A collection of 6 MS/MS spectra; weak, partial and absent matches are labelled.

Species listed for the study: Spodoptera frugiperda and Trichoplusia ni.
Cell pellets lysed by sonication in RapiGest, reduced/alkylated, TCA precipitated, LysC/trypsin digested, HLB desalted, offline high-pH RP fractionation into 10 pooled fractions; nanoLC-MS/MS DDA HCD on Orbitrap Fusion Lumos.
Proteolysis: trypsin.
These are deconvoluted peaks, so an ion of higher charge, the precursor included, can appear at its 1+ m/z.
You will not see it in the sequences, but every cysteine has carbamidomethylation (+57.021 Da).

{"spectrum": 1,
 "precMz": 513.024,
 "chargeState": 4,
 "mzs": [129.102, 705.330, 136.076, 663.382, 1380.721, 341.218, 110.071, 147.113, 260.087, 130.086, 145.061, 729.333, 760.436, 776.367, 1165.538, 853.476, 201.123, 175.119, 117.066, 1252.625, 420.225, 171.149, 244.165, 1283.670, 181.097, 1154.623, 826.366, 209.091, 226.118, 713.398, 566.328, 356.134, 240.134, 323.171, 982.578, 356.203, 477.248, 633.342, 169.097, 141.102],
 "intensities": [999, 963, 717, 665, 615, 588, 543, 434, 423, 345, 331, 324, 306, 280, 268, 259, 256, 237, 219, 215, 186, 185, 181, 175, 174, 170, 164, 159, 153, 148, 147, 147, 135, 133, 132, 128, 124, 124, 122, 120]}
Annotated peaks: 129.10: y1-H2O, 1380.72: y12, 147.11: y1, 130.09: y1-NH3, 244.17: y2, 1283.67: y11, 1154.62: y10, 209.09: b2-NH3, 226.12: b2, 982.58: y8
Sequence: QPDSLKPEGDIERPSRPK
Confidence in the match: high
Runners-up: n/a
Molecular formula: C87H145N27O30
Matched intensity: 28%
Stretches of unproven order: Q1-P2, D3-K6, G9-D10, I11-R16

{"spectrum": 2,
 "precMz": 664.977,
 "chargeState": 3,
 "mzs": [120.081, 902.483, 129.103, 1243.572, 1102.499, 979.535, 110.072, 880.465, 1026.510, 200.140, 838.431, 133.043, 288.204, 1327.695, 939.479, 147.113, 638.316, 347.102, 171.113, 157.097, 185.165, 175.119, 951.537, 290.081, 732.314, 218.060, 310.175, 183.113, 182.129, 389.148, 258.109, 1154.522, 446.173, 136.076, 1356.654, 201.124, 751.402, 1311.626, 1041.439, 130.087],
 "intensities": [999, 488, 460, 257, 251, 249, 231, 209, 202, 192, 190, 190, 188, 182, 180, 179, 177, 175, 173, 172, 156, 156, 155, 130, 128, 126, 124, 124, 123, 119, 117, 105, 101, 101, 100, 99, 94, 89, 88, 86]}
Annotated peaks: none
Sequence: unassigned

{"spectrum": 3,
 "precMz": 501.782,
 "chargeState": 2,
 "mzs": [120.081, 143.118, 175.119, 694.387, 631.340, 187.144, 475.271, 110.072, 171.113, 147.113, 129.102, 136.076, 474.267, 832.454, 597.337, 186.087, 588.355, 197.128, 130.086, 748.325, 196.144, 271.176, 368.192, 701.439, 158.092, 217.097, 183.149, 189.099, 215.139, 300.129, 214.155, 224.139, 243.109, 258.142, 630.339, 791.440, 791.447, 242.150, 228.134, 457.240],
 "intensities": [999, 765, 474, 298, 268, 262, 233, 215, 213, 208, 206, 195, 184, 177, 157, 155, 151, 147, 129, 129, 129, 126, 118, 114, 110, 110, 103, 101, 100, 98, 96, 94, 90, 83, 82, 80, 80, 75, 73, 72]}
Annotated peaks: 143.12: a2, 171.11: b2, 147.11: y1, 129.10: y1-H2O, 832.45: y8, 130.09: y1-NH3, 228.13: b3
Sequence: GLGSSVNQLK
Confidence in the match: low
Runners-up: n/a

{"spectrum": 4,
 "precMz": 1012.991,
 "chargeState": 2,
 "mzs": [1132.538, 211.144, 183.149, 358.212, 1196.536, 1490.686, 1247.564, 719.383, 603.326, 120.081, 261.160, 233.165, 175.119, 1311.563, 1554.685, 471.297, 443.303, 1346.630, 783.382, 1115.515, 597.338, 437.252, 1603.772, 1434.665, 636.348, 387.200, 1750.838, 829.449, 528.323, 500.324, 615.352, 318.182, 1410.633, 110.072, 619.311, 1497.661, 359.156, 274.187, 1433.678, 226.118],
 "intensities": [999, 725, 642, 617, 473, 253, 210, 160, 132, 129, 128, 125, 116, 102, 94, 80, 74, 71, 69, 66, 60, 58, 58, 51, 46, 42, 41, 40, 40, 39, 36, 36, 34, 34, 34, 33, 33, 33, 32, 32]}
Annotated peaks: none
Sequence: none found

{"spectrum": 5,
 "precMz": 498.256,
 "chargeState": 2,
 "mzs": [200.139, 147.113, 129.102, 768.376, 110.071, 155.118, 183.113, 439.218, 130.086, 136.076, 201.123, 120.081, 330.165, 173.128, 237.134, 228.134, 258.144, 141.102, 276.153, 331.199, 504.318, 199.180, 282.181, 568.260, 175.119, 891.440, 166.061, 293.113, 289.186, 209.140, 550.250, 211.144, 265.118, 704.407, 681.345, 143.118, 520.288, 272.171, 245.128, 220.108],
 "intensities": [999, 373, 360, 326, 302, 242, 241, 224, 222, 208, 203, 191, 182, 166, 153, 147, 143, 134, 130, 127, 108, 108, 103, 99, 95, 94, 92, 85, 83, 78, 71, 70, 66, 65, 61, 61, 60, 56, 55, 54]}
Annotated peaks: 147.11: y1, 129.10: y1-H2O, 183.11: b2-H2O, 439.22: y3, 130.09: y1-NH3, 136.08: immonium Y, 201.12: b2, 173.13: a2, 568.26: y4, 891.44: y7-NH3, 550.25: y4-H2O, 681.35: y5
Sequence: SLNLEEYK
Confidence in the match: high
Runners-up: SLNLEYEK - very low
These differ by one swap of neighbours.
Molecular formula: C44H70N10O16
Matched intensity: 35%
Stretches of unproven order: S1-L2, E6-Y7

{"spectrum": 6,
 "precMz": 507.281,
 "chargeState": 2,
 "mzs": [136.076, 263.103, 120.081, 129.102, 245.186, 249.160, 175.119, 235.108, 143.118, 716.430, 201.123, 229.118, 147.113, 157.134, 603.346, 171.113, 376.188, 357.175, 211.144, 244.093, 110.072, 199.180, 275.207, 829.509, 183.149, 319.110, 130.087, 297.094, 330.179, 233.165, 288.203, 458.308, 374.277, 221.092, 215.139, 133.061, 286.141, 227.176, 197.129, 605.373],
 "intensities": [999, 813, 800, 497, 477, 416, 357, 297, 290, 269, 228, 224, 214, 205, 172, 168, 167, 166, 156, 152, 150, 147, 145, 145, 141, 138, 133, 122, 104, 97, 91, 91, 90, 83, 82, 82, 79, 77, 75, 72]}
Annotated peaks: none
Sequence: unknown